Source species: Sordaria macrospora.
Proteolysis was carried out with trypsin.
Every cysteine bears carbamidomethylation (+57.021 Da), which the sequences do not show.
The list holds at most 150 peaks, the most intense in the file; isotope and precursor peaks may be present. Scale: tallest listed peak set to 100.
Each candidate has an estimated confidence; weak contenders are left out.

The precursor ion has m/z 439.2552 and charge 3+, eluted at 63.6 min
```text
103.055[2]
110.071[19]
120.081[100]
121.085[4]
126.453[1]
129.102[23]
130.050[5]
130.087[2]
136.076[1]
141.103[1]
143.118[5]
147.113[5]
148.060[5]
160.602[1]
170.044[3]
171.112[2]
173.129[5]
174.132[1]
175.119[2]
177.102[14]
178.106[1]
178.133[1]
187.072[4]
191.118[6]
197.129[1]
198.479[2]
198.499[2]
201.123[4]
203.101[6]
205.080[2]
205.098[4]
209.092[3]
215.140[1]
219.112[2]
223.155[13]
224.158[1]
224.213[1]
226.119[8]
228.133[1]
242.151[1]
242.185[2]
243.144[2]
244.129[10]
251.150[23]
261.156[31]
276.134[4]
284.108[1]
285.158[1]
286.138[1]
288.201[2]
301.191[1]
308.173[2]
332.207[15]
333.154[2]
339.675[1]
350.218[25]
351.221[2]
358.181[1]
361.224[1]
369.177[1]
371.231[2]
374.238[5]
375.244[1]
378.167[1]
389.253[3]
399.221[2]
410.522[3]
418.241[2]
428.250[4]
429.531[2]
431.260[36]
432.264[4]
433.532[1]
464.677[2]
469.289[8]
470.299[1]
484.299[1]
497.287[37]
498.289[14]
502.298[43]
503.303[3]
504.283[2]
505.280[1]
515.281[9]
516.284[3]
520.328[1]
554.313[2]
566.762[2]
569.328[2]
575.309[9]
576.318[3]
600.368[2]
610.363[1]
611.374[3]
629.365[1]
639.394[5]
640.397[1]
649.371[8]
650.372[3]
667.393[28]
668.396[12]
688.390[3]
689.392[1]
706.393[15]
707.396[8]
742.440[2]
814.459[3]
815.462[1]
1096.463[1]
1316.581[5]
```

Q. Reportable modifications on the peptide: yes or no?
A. No, none to report.

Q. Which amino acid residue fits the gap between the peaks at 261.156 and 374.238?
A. Subtraction gives 113.082, which matches the residue mass of leucine or isoleucine (L/I) (113.084).

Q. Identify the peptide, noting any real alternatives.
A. HLVFLGFAGINK
Conf.: high, 99%

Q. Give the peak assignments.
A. immonium F = 120.081, y5 = 502.298, b4 = 497.287, y4 = 431.260, y2 = 261.156, b6 = 667.393, b3 = 350.218, b2 = 251.150, y1-18 = 129.102, immonium H = 110.071, y7 = 706.393, b3-18 = 332.207, internal GF-28 = 177.102, b4 iso1 = 498.289, a2 = 223.155, b6 iso1 = 668.396, y2-17 = 244.129, y7 iso1 = 707.396, a4 = 469.289, y6 = 649.371, internal FA-28 = 191.118, a6 = 639.394, y1 = 147.113, y3 = 374.238, internal LG-28 = 143.118, internal GFA = 276.134, internal GF = 205.098, y4 iso1 = 432.264, immonium F iso1 = 121.085, y6 iso1 = 650.372, y5 iso1 = 503.303, b7 = 814.459, b3 iso1 = 351.221, y1-17 = 130.087, internal LG = 171.112, y2-18 = 243.144, internal GFAG = 333.154, internal FA = 219.112, b7 iso1 = 815.462, internal AGI = 242.151, b5 = 610.363, internal IN = 228.133, internal GIN = 285.158, internal GF-28 iso1 = 178.106, y3 iso1 = 375.244, a2 iso1 = 224.158, a6 iso1 = 640.397

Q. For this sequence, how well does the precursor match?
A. The error is -0.8 ppm relative to the theoretical m/z of 439.2556.

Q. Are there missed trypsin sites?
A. Missed sites: 0.